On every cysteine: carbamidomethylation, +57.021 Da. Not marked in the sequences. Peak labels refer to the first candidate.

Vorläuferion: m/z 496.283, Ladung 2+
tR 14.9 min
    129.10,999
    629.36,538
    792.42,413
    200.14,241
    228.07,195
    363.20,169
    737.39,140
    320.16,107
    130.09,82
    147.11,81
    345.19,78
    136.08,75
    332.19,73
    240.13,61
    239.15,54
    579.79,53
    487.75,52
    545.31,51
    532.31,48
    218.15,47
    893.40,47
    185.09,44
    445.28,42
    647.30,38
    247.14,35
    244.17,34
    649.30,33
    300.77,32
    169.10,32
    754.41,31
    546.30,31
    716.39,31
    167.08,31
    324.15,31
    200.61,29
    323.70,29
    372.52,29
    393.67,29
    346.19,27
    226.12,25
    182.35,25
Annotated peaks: y1+ at 147.11, y3+ at 332.19, y4+ at 445.28, y5+ at 532.31, y6+ at 629.36, y7+ at 792.42, b2+ at 200.14, b3+ at 363.20, y1-H2O+ at 129.10, y1-NH3+ at 130.09, b3-H2O+ at 345.19, PS-H2O internal at 167.08, PS internal at 185.09, immonium Y at 136.08
Best candidate: AKYPSLGQK, 99%
PTMs: none; Elemental formula: C45H74N12O13; Intensity explained: 69%; From protein: Alpha-endosulfine (ENSA, O43768); Organism: Homo sapiens; Precursor neutral mass: 990.551 Da

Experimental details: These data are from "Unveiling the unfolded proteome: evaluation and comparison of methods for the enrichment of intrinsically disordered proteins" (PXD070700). The sample derives from Homo sapiens. Experimental condition: strain: MDA-MB-231; material: cells; health: breast adenocarcinoma; medium: DMEM with 10% fetal bovine serum; extract: perchloric acid extraction (5%). Digest: trypsin. Acquisition details: instrument Orbitrap Exploris 240, fragmentation HCD.